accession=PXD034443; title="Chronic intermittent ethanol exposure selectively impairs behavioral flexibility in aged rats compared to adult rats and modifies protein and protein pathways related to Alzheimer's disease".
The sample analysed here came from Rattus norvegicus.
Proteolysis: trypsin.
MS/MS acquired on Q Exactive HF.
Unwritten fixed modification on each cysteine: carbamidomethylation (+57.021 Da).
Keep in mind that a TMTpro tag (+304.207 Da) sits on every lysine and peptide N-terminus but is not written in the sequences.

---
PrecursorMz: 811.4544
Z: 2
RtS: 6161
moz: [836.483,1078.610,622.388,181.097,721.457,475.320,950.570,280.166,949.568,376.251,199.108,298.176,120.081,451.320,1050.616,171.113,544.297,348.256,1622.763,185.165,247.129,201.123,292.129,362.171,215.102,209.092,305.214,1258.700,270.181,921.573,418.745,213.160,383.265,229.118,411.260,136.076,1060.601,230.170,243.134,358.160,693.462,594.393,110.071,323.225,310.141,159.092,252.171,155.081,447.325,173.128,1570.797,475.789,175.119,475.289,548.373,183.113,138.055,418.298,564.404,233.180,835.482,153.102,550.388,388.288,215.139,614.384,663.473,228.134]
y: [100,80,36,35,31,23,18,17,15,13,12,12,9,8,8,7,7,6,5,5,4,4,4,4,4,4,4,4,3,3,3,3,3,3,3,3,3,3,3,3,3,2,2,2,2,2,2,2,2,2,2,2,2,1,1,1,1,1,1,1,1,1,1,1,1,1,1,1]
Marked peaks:
| m/z | ion |
|---|---|
| 247.129 | y(2) |
| 544.297 | y(5) |
| 376.251 | b(1) |
| 475.320 | b(2) |
| 622.388 | b(3) |
| 721.457 | b(4) |
| 836.483 | b(5) |
| 949.568 | b(6) |
| 1078.610 | b(7) |
| 229.118 | y(2)-H2O |
| 1060.601 | b(7)-H2O |
| 1258.700 | b(9)-H2O |
| 348.256 | a(1) |
| 447.325 | a(2) |
| 594.393 | a(3) |
| 693.462 | a(4) |
| 921.573 | a(6) |
| 1050.616 | a(7) |
| 171.113 | int. PT-CO |
| 173.128 | int. TV-CO |
| 181.097 | int. PT-H2O |
| 183.113 | int. TV-H2O |
| 185.165 | int. VI-CO |
| 199.108 | int. PT |
| 201.123 | int. TV |
| 213.160 | int. VI |
| 215.102 | int. VD |
| 215.139 | int. LE-CO |
| 243.134 | int. LE |
| 280.166 | int. PTV-H2O |
| 298.176 | int. PTV |
| 358.160 | int. DLE |
| 362.171 | int. FVD |
| 411.260 | int. PTVI |
| 120.081 | immonium F |
| 305.214 | whole tag |
Best candidate: AVFVDLEPTVID, 99%
Molecular formula: C69[13C]7H121N13[15N]2O23; Mass error: +0.4 ppm; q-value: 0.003; Neutral mass: 1620.894 Da; Cleavage: one end was not made by the enzyme; Residues whose order the peaks leave open: P8-V10, I11-D12